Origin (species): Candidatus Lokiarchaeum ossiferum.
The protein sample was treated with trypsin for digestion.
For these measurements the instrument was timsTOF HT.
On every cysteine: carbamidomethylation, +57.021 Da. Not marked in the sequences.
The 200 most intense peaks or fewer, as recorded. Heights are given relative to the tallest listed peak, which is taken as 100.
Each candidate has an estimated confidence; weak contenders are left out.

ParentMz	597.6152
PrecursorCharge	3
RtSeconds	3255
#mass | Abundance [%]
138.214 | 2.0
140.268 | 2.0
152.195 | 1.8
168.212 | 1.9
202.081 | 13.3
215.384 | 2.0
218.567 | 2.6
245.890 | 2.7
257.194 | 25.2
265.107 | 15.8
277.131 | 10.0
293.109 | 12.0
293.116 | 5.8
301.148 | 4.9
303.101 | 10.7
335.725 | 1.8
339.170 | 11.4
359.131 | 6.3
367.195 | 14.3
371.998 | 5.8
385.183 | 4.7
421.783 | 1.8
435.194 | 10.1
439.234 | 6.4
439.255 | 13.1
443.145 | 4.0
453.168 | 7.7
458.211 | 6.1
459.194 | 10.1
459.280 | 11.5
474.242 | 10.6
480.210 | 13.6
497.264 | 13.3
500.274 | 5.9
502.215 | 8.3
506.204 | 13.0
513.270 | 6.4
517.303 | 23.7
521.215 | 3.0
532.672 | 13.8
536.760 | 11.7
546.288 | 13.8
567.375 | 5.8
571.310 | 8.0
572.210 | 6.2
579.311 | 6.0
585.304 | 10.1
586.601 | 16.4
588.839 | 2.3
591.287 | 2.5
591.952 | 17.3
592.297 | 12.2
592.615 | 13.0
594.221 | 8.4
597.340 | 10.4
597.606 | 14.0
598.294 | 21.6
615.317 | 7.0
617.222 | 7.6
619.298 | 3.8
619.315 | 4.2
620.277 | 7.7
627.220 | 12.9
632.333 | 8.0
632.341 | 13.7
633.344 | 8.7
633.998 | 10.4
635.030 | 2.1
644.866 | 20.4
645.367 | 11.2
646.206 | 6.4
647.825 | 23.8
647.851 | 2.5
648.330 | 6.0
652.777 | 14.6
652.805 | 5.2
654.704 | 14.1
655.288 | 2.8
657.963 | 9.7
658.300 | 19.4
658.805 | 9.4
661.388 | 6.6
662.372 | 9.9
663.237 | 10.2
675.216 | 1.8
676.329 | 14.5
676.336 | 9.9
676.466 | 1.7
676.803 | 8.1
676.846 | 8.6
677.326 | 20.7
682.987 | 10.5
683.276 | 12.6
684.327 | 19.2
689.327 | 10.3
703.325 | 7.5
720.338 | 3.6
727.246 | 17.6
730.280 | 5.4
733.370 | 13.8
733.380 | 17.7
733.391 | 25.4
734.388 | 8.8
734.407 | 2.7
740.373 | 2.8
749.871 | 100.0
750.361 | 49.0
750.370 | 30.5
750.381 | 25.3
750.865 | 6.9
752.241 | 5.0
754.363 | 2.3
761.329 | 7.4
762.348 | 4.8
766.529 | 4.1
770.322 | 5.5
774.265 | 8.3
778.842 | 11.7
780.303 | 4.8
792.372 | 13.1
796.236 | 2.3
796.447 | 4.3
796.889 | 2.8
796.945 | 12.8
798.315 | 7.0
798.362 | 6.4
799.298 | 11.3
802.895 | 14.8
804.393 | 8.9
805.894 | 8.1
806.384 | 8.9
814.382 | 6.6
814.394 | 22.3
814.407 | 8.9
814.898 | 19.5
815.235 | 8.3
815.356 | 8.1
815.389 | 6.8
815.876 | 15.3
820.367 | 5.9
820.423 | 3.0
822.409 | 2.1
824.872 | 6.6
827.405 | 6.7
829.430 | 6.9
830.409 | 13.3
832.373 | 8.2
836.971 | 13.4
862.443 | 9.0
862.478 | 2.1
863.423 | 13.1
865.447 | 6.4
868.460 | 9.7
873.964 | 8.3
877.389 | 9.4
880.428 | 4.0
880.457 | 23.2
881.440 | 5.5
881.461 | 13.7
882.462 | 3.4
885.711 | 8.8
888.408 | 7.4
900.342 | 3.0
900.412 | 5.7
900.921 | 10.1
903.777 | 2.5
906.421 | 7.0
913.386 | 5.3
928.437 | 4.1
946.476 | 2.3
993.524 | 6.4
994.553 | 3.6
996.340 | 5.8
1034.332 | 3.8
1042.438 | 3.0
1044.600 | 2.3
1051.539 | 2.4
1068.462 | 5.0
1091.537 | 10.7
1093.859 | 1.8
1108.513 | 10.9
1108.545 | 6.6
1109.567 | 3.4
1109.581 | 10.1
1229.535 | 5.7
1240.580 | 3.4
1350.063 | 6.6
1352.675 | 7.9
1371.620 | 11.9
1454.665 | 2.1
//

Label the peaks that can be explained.
m/z 517.303: y4
m/z 632.333: y5 +D
m/z 733.380: y6 +T
m/z 367.195: y6++
m/z 880.457: y7 +F
m/z 993.524: y8 +I
m/z 497.264: y8++
m/z 1108.545: y9 +D
m/z 647.825: y10++ +W
m/z 676.336: y11++ +G
m/z 749.871: y12++ +F
m/z 814.394: y13++ +E
m/z 293.109: b2 +YE
m/z 683.276: b5 +FGW
m/z 798.315: b6 +D
m/z 257.194: y2-H2O
m/z 500.274: y4-NH3
m/z 615.317: y5-NH3
m/z 862.443: y7-H2O
m/z 863.423: y7-NH3
m/z 1091.537: y9-NH3
m/z 780.303: b6-H2O
m/z 655.288: a5
m/z 591.952: precursor-NH3+++
m/z 359.131: internal-GWD
m/z 506.204: internal-FGWD
m/z 648.330: y10++ isotope
m/z 734.388: y6 isotope
m/z 750.370: y12++ isotope
m/z 750.865: y12++ 2nd isotope
m/z 814.898: y13++ isotope
m/z 881.461: y7 isotope
m/z 882.462: y7 2nd isotope

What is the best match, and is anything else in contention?
YEFGWDIFTDNQKK [near certain, 99%]